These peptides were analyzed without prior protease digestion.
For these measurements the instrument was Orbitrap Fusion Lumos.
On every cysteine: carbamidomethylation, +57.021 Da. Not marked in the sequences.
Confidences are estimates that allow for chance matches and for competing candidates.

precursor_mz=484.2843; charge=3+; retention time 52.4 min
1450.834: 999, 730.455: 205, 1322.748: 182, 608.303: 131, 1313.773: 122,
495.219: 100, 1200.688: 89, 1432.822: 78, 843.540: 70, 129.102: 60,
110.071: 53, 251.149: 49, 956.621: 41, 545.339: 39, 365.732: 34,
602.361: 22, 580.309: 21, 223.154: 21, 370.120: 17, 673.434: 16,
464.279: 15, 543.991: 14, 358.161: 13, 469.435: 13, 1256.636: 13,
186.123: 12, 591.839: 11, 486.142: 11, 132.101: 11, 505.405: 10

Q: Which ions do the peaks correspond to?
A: 545.339 [y4], 673.434 [y5], 730.455 [y6], 365.732 [y6^2], 843.540 [y7], 956.621 [y8], 1200.688 [y10], 1313.773 [y11], 251.149 [b2], 495.219 [b4], 608.303 [b5], 129.102 [y1-H2O], 591.839 [y10-H2O^2], 223.154 [a2], 580.309 [a5], 1450.834 [p], 358.161 [LED internal], 110.071 [immonium H]

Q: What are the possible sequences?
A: HLEDILGKLREK [near certain]

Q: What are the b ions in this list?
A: b2, b4 and b5.

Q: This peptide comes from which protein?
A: SUN domain-containing protein 1 (SUN1, O94901), residues 437 to 448.

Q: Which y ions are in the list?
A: y4, y5, y6, y7, y8, y10 and y11.

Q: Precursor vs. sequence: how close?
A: m/z calculated: 484.2841. Resulting error: +0.5 ppm.